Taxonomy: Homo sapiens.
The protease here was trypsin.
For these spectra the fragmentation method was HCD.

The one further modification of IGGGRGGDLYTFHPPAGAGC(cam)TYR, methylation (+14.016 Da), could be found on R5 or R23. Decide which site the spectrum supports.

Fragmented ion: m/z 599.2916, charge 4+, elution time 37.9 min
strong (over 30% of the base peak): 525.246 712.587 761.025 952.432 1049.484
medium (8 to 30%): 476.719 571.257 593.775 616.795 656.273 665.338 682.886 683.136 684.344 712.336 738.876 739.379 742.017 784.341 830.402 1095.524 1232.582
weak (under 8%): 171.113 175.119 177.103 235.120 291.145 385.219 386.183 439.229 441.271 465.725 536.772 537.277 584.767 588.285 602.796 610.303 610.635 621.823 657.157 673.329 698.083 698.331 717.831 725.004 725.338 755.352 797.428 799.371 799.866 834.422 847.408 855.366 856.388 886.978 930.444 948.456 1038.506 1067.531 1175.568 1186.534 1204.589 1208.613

Placement on R5 fits y10^2 at 525.246, y9 at 952.432 and y10 at 1049.484; placement on R23 does not. The modified site is R5, giving IGGGR(me)GGDLYTFHPPAGAGC(cam)TYR.

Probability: 0.99
Interpreted peaks: {"171.113": "b2", "175.119": "y1", "235.120": "HP internal", "386.183": "TFH internal", "439.229": "y3", "476.719": "y9^2", "525.246": "y10^2", "584.767": "y11-H2O^2", "593.775": "y11^2", "673.329": "b13^2", "684.344": "b8", "717.831": "y13^2", "742.017": "y21^3", "761.025": "y22^3", "784.341": "y7", "797.428": "b9", "799.371": "y14^2", "799.866": "y14^2 isotope", "834.422": "b17^2", "952.432": "y9", "1049.484": "y10", "1186.534": "y11", "1208.613": "b12"}